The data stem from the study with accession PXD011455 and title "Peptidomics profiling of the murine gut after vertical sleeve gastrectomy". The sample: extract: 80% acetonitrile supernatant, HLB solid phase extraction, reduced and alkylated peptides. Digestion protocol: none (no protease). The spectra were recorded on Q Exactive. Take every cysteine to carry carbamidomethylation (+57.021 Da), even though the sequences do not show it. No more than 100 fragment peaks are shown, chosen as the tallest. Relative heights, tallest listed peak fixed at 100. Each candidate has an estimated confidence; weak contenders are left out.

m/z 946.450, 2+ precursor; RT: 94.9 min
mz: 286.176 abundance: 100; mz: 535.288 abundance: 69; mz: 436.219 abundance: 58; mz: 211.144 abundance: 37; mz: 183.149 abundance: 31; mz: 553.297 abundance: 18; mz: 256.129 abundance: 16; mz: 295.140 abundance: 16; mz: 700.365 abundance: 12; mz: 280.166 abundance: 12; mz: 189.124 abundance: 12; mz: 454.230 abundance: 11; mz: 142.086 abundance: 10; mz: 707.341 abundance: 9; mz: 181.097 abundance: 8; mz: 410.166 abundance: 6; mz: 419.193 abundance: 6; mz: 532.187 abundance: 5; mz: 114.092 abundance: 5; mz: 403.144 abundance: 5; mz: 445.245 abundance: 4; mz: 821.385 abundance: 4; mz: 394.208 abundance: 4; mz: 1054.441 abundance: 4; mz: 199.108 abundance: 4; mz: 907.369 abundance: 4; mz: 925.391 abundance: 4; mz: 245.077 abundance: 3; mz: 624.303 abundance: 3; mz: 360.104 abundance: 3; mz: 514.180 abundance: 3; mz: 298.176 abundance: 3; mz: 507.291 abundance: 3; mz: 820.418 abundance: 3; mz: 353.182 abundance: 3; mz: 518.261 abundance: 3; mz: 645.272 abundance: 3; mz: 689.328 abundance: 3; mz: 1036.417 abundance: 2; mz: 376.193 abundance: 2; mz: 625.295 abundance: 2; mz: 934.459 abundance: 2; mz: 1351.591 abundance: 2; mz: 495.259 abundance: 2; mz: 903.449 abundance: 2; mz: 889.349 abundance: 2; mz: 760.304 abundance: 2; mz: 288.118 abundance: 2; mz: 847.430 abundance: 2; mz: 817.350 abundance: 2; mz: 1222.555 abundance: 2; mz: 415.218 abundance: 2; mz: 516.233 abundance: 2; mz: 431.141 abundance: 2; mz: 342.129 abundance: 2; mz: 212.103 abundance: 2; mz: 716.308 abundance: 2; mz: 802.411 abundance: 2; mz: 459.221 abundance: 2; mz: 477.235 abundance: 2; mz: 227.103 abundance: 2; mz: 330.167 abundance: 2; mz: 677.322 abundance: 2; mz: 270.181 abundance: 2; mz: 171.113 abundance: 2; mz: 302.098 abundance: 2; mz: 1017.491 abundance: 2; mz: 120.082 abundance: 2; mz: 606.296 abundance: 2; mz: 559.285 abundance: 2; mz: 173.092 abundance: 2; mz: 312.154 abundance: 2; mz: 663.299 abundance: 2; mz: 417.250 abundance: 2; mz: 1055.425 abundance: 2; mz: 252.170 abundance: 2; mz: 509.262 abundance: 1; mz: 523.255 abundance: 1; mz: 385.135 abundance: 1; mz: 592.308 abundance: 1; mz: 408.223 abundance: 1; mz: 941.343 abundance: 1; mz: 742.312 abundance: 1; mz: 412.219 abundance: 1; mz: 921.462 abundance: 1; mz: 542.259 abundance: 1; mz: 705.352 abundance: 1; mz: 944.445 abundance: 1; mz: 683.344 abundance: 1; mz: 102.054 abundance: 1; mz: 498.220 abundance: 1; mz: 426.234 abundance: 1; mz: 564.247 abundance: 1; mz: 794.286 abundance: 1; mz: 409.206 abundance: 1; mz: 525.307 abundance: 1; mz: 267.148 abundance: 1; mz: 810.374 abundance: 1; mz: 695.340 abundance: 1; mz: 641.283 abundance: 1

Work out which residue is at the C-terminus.
G, glycine.

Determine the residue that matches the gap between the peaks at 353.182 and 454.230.
Delta = 101.048; match: threonine (T) (residue mass 101.048).

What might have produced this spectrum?
* (ac)-VNPTVFFDITADDEPLG (prob. 0.99)

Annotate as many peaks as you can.
102.054	E immonium
114.092	a_1
120.082	F immonium
142.086	b_1
171.113	y_2-H2O
173.092	int. TA
181.097	int. PT-H2O
183.149	int. PL-CO
189.124	y_2
199.108	int. PT
211.144	int. PL
212.103	int. NP
227.103	int. EP
245.077	int. DE
256.129	b_2
280.166	int. PTV-H2O
286.176	y_3
288.118	int. TAD
298.176	int. PTV
302.098	int. ADD
312.154	int. DIT-H2O
330.167	int. DIT
342.129	int. DEP
353.182	b_3
360.104	int. DDE
403.144	int. TADD
412.219	int. NPTV
415.218	y_4
426.234	a_4
431.141	int. ADDE
436.219	b_4-H2O
445.245	int. PTVF
454.230	b_4
477.235	int. FDIT
495.259	int. TVFF
523.255	int. FFDI
525.307	a_5
535.288	b_5-H2O
553.297	b_5
645.272	y_6
683.344	b_6-NH3
700.365	b_6
707.341	int. PTVFFD
716.308	y_7
817.350	y_8
847.430	b_7
944.445	b_8-H2O

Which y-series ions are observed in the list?
y2, y3, y4, y6, y7 and y8.

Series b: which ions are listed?
b1, b2, b3, b4, b5, b6 and b7.